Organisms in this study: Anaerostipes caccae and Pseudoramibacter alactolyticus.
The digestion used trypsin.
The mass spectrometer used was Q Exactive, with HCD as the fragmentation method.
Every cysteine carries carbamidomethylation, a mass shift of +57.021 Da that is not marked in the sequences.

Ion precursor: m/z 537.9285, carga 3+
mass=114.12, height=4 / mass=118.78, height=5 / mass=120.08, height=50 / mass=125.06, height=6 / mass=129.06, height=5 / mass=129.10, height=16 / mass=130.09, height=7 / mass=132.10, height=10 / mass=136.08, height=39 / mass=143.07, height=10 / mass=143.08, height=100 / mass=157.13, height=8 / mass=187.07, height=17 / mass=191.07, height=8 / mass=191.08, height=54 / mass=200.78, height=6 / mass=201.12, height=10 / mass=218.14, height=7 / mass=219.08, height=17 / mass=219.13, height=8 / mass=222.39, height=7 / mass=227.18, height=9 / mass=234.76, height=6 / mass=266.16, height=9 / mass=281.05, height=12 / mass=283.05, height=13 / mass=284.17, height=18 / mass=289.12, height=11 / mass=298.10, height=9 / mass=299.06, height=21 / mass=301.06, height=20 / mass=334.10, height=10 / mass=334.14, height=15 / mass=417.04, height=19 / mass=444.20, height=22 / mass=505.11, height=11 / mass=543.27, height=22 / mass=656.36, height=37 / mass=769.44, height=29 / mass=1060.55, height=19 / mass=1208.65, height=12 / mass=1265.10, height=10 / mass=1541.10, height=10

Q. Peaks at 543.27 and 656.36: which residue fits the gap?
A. A residue mass of 113.08, that of leucine or isoleucine (L/I), matches the observed gap of 113.09.

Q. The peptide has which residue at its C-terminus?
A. K (lysine).

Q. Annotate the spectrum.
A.
y2	284.17
y3	444.20
y4	543.27
y5	656.36
y6	769.44
y8	1060.55
b2	219.08
b3	334.10
y1-H2O	129.10
y1-NH3	130.09
y2-H2O	266.16
a2	191.08
int(DA)	187.07
int(LI)	227.18
int(CH)	298.10
int(DAF)	334.14
immonium F	120.08
immonium Y	136.08

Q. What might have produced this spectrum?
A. SMDAFYQLIVCHK
Match confidence: 0.99

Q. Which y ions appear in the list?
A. y2, y3, y4, y5, y6 and y8.

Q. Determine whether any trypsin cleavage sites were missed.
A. Count: 0.